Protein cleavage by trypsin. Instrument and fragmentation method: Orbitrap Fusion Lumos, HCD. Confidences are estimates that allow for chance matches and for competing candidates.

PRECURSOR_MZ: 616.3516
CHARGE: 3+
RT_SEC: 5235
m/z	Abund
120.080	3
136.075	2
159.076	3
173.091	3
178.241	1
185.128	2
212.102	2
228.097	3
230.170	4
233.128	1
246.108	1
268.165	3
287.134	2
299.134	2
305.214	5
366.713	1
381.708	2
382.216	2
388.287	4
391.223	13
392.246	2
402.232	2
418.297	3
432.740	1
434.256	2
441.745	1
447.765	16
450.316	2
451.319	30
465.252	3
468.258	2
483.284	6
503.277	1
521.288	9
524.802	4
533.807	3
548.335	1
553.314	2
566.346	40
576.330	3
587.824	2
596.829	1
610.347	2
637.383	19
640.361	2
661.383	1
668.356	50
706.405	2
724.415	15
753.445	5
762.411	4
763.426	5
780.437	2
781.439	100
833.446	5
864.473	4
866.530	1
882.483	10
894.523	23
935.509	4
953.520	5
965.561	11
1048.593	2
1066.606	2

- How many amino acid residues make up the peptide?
  Peptide length = 12 residues.

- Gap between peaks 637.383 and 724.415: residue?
  The spacing of 87.032 matches serine (S), whose residue mass is 87.032.

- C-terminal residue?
  Lysine (K).

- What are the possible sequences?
  [TMTpro]-SEFILATGSADK[TMTpro], probability 99%

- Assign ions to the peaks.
  b4+ = 781.439, b3+ = 668.356, y2+ = 566.346, y1+ = 451.319, b5+ = 894.523, y3+ = 637.383, y4+ = 724.415, y5++ = 391.223, b6+ = 965.561, y6+ = 882.483, b2+ = 521.288, b4-H2O+ = 763.426, y7+ = 953.520, intact tag = 305.214, a4+ = 753.445, y8-H2O++ = 524.802, y7-H2O+ = 935.509, y6-H2O+ = 864.473, internal-TG = 159.076, immonium F = 120.080, internal-TGS-H2O = 228.097, internal-AT = 173.091, y8++ = 533.807, y7-H2O++ = 468.258, a3+ = 640.361, b7-H2O+ = 1048.593, b1+ = 392.246, internal-LA = 185.128, precursor-H2O+++ = 610.347, b7+ = 1066.606, y5-H2O++ = 382.216, y4-H2O+ = 706.405, y6-H2O++ = 432.740, y6++ = 441.745, internal-TGS = 246.108, y2-H2O+ = 548.335, a5+ = 866.530, b2-H2O+ = 503.277

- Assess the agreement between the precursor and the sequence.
  m/z calculated: 616.3517. Resulting error: -0.2 ppm.

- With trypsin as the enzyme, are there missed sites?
  Zero missed sites.